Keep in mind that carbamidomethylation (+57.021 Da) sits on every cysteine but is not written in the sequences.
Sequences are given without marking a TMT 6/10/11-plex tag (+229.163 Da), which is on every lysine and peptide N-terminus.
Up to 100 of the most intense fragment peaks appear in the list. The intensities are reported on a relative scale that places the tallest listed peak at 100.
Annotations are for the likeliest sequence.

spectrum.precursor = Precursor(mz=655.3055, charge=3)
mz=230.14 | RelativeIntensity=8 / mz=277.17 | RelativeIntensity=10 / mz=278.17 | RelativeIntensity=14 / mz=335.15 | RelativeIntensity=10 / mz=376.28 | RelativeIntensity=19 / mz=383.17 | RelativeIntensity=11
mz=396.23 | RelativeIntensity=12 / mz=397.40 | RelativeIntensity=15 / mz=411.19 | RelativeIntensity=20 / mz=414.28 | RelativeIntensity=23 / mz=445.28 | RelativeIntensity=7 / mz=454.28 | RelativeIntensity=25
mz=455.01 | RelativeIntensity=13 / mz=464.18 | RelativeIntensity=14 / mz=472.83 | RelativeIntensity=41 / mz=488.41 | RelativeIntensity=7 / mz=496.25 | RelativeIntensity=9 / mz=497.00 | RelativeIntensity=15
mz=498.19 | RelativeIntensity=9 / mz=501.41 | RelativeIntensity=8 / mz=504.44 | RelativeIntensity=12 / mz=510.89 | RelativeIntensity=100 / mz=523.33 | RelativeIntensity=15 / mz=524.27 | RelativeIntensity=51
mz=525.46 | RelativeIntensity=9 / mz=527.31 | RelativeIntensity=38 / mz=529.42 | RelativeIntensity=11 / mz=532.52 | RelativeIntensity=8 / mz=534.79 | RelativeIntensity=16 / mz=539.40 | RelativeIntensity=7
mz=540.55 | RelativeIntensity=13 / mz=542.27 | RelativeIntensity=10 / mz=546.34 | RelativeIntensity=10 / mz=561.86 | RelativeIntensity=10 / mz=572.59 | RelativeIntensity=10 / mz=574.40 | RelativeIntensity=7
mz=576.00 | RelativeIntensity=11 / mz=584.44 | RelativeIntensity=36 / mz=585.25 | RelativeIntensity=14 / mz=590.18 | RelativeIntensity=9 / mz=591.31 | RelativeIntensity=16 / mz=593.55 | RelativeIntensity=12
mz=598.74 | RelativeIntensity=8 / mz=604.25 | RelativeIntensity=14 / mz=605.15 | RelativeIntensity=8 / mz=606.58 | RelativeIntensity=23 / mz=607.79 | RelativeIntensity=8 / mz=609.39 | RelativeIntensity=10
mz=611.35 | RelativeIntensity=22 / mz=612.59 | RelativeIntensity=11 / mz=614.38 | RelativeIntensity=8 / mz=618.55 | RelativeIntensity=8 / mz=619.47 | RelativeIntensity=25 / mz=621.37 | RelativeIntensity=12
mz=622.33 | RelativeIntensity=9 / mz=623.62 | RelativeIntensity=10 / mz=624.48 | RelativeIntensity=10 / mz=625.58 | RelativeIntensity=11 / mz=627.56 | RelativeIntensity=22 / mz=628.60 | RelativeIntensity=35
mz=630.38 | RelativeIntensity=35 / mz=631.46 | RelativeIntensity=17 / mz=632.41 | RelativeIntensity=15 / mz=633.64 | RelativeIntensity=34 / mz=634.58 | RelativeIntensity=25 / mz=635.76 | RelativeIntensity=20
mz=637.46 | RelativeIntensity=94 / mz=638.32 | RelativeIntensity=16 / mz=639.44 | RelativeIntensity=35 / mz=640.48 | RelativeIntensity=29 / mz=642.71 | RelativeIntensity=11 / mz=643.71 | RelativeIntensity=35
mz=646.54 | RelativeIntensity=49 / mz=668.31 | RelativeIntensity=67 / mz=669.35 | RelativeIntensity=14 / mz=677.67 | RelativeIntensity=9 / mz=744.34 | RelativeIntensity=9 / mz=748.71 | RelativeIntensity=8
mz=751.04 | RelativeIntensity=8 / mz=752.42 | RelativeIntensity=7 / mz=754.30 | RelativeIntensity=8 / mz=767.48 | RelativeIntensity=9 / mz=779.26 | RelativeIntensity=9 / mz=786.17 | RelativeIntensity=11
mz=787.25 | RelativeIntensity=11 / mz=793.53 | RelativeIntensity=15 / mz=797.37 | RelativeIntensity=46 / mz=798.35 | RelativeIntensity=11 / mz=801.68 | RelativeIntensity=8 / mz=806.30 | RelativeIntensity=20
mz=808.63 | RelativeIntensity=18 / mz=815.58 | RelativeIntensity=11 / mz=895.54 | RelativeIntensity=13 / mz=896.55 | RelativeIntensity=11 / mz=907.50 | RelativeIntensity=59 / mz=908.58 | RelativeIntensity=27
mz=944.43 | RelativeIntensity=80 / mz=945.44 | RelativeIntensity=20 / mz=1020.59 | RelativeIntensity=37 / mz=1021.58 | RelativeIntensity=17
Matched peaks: y2 +CR = 335.15; y3 +E = 464.18; y4 +M(ox) = 611.35; y5 +G = 668.31; y6 +E = 797.37; y7 +F = 944.43; y7^2 = 472.83; y8^2 +I = 529.42; b3 +SAL = 501.41; b4 +E = 630.38; b5 +Y = 793.53; b6 +N = 907.50; b7 +I = 1020.59; b7^2 = 510.89; b8^2 +F = 584.44; b10^2 +EG = 677.67; b11^2 +M(ox) = 751.04; b13^2 +EC = 895.54; b12^2 or y13-18^2 = 815.58; b4 M+1 = 631.46; y5 M+1 = 669.35; y6 M+1 = 798.35; b6 M+1 = 908.58; y7 M+1 = 945.44; b7 M+1 = 1021.58
Best hit: SALEYNIFEGM(ox)ECR - very high
Modifications: oxidation on M11 | Theoretical neutral mass: 1962.9018 Da | Cleavages seen: 11 of 13 | Protein match: Dihydropyrimidinase-related protein 2 (Dpysl2, O08553) | Order not fixed by the main ion series: S1-L3

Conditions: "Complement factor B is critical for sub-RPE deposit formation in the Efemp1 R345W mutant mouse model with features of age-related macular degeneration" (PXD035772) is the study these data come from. The sample originates from Mus musculus. The protease used was trypsin. The instrument was Orbitrap Fusion Lumos, and the fragmentation method was CID. Fragment m/z values are accurate only to about 0.5.